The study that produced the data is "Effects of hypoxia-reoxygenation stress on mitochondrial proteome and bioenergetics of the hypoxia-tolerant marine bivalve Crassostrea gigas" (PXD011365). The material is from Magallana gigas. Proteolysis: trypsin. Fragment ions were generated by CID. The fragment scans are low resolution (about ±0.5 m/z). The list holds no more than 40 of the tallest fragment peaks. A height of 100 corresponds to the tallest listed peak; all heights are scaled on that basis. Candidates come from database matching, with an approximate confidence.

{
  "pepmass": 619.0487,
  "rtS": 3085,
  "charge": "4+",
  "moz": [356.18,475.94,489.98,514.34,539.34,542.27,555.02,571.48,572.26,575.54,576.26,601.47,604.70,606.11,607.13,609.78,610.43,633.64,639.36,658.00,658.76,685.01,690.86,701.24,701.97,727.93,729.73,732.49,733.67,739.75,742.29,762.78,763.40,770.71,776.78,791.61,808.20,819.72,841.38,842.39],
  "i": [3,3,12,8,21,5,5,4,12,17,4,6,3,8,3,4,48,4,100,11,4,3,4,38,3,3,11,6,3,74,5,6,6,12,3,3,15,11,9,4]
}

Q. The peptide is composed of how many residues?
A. Length: 20 residues.

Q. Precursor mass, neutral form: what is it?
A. Result 2472.166 Da; calc: (m/z − 1.00728) × 4.

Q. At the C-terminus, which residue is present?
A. K = lysine.

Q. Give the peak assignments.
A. 639.36 (y16(3+)), 739.75 (y12(2+) or y18(3+)), 610.43 (y15(3+)), 701.24 (y17(3+)), 539.34 (y13(3+)), 808.20 (y13(2+)), 572.26 (y14(3+)), 658.00 (y11(2+)), 841.38 (b7-H2O), 514.34 (y4-H2O), 732.49 (y6), 742.29 (b6-H2O), 733.67 (y6+i), 356.18 (b3-NH3)

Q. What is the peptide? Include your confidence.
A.
* QEDWSNVHYLTRPDLSQQEK | 99%

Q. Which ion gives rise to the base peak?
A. m/z 639.36 = y16(3+); the last 16 residues (SNVHYLTRPDLSQQEK), charge 3+.

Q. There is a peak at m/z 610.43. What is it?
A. The annotation at m/z 610.43 is y15(3+), which stands for the last 15 residues (NVHYLTRPDLSQQEK), charge 3+.

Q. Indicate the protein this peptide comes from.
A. ATP synthase subunit b (A0A8W8J0D1), residues 72 to 91 (other genes whose proteins hold it: 5).

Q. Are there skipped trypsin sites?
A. None present.